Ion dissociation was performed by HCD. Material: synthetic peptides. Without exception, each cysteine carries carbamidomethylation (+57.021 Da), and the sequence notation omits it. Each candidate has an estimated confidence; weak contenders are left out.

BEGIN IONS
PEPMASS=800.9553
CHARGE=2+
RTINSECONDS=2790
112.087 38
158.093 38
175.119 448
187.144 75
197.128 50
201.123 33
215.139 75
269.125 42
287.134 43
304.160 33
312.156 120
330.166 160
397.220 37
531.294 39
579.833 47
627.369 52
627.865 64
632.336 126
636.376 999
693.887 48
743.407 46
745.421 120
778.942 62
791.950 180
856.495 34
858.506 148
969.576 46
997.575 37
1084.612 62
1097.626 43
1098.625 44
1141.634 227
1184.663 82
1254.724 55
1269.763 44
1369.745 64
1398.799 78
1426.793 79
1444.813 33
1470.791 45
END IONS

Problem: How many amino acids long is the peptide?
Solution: The peptide has 14 residues.

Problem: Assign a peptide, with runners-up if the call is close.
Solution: {"LTDLGSRLLSQLER": "99%"}

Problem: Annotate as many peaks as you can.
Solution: 175.119: y1 | 304.160: y2 | 632.336: y5 | 745.421: y6 | 858.506: y7 | 579.833: y10²⁺ | 636.376: y11²⁺ | 693.887: y12²⁺ | 215.139: b2 | 330.166: b3 | 743.407: b7 | 856.495: b8 | 969.576: b9 | 1184.663: b11 | 1426.793: b13 | 158.093: y1-NH3 | 287.134: y2-NH3 | 997.575: y8-NH3 | 1084.612: y9-NH3 | 1141.634: y10-NH3 | 1254.724: y11-NH3 | 627.369: y11-H2O²⁺ | 627.865: y11-NH3²⁺ | 1369.745: y12-NH3 | 1470.791: y13-NH3 | 197.128: b2-H2O | 312.156: b3-H2O | 187.144: a2 | 1398.799: a13 | 791.950: precursor-H2O²⁺ | 201.123: LS internal | 112.087: Imm-R-NH3